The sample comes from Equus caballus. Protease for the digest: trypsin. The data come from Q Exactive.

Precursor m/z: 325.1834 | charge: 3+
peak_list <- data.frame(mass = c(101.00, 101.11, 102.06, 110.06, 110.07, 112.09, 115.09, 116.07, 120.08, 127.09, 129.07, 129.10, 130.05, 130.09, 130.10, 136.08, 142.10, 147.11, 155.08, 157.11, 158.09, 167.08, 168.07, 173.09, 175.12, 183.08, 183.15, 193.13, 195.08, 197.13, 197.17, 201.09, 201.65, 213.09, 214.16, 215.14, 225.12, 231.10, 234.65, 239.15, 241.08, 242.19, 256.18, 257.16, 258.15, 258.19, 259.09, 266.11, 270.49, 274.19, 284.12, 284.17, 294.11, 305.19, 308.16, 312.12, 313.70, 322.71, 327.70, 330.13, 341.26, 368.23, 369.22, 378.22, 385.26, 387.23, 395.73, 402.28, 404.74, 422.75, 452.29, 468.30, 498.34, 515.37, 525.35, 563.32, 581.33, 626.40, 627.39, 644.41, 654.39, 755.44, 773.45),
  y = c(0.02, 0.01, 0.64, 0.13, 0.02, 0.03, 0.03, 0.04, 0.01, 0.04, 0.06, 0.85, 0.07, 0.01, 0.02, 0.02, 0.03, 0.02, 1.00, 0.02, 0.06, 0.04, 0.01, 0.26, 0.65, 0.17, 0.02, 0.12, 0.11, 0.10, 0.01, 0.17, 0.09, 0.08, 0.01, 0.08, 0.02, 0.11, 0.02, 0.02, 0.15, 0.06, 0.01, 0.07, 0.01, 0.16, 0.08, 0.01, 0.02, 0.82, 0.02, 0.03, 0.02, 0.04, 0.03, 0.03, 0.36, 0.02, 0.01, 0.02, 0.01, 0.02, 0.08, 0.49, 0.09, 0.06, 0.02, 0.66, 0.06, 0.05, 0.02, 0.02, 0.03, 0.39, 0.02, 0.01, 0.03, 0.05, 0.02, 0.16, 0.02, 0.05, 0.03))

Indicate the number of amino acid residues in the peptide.
The peptide has 8 residues.

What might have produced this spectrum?
EAEELKVR
ID confidence: 99%

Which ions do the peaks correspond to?
101.11 [K immonium], 102.06 [a1], 112.09 [R-NH3 immonium], 157.11 [y1-H2O], 158.09 [y1-NH3], 173.09 [a2], 175.12 [y1], 183.08 [b2-H2O], 193.13 [y3-NH3 2+], 201.09 [b2], 201.65 [y3 2+], 231.10 [int(EE-CO)], 241.08 [int(EE-H2O)], 242.19 [int(LK)], 256.18 [y2-H2O], 257.16 [y2-NH3], 258.19 [y4 2+], 259.09 [int(EE)], 274.19 [y2], 312.12 [b3-H2O], 313.70 [y5-H2O 2+], 322.71 [y5 2+], 330.13 [b3], 341.26 [int(LKV)], 378.22 [y6-H2O 2+], 385.26 [y3-NH3], 387.23 [y6 2+], 402.28 [y3], 422.75 [y7 2+], 498.34 [y4-NH3], 515.37 [y4], 626.40 [y5-H2O], 644.41 [y5], 755.44 [y6-H2O], 773.45 [y6]